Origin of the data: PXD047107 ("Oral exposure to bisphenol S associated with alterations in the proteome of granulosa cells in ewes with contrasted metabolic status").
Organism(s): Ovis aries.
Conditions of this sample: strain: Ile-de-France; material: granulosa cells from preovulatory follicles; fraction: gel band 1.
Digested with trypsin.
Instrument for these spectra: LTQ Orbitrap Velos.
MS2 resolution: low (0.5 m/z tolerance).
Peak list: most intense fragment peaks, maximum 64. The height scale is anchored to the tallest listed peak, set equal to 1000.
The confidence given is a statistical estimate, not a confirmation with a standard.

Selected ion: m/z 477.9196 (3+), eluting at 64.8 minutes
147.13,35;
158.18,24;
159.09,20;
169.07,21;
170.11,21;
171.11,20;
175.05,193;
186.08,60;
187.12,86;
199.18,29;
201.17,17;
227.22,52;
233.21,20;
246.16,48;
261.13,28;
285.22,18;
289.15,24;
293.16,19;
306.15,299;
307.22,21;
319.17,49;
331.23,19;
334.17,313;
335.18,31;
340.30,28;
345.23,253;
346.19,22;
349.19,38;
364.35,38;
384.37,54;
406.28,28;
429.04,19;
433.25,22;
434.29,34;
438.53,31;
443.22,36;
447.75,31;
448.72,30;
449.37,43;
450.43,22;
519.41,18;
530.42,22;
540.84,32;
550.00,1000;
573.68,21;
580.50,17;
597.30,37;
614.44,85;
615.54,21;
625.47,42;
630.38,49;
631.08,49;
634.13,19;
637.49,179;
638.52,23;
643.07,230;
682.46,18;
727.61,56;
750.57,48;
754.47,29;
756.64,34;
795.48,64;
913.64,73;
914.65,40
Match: FWGKYLYEVAR
Match probability: 0.99
Mods: none | Elemental formula: C71H98N16O16 | Calculated mass: 1430.7347 Da | Precursor error: +1.6 ppm | Explained intensity: 64% | Bonds covered: 8 of 10 | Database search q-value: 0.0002 | Neutral mass: 1430.737 Da | Residues whose order the peaks leave open: G3-K4, Y7-E8
Fragment matches:
175.05 → y1
246.16 → y2
306.15 → a2
319.17 → y5++
334.17 → b2
345.23 → y3
550.00 → y9++
637.49 → y5
638.52 → y5 13C
643.07 → y10++
682.46 → b5
750.57 → y6
795.48 → b6
913.64 → y7
914.65 → y7 13C